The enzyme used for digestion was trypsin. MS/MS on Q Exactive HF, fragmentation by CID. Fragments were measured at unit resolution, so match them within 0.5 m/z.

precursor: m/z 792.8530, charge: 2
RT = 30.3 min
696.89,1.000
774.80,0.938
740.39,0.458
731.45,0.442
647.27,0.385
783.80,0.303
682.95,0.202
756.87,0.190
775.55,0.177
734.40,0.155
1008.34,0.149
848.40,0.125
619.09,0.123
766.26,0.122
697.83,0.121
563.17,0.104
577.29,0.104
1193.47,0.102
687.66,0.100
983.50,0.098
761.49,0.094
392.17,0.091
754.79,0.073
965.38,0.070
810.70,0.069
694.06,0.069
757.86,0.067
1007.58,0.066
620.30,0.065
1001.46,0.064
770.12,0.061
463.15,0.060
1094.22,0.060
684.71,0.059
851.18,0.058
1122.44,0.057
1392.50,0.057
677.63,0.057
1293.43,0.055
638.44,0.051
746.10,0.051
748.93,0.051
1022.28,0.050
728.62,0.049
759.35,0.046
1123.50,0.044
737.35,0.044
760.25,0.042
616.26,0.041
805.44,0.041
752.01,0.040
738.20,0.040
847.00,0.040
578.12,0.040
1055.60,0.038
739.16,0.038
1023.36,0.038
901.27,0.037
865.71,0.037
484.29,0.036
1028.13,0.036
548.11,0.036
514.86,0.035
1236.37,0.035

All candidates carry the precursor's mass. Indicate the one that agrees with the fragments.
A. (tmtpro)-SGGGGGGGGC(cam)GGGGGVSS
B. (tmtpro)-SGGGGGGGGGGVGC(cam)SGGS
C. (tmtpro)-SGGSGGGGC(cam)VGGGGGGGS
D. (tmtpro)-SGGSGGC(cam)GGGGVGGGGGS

Which one? A, (tmtpro)-SGGGGGGGGC(cam)GGGGGVSS. b and y ions that find a matching peak: 18 for A, 11 for B, 2 for C and 2 for D.

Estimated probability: 99%
Labelled peaks:
ion	m/z
precursor-H2O 2+	783.80
b7	734.40
b10	1008.34
b9	848.40
b4	563.17
y8	577.29
y17	1193.47
b1	392.17
y13	965.38
b5	620.30
y6	463.15
b12	1122.44
b16	1392.50
b15	1293.43
b12 isotope	1123.50
y9	737.35
y8 isotope	578.12